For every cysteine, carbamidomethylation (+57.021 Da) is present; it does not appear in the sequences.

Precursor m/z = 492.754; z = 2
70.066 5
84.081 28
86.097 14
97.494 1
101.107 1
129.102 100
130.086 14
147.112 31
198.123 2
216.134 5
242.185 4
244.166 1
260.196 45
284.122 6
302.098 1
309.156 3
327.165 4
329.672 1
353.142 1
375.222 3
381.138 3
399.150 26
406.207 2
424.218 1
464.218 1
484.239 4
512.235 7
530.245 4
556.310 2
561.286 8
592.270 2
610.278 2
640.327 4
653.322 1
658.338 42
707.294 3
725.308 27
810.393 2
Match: [Gln->pyro-Glu]-QSKPGEDLK [0.99]
Precursor neutral mass: 983.493 Da; Stretches of unproven order: Q1-K3, G5-E6
Ions assigned: 70.066 is P immonium | 84.081 is K-NH3 immonium | 86.097 is L/I immonium | 101.107 is K immonium | 129.102 is y(1)-H2O | 130.086 is y(1)-NH3 | 147.112 is y(1) | 198.123 is int SK-H2O | 216.134 is int SK | 242.185 is y(2)-H2O | 260.196 is y(2) | 284.122 is int PGE | 302.098 is int GED | 309.156 is b(3)-H2O | 327.165 is b(3) | 329.672 is y(6) 2+ | 375.222 is y(3) | 399.150 is int PGED | 406.207 is b(4)-H2O | 424.218 is b(4) | 484.239 is precursor-NH3 2+ | 512.235 is int PGEDL | 561.286 is y(5) | 592.270 is b(6)-H2O | 610.278 is b(6) | 640.327 is y(6)-H2O | 658.338 is y(6) | 707.294 is b(7)-H2O | 725.308 is b(7)

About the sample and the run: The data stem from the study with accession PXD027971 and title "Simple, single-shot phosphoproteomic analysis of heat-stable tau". The study's record names Macaca mulatta and Rattus norvegicus. Digestion protease: trypsin. The experiment used Q Exactive as its mass spectrometer.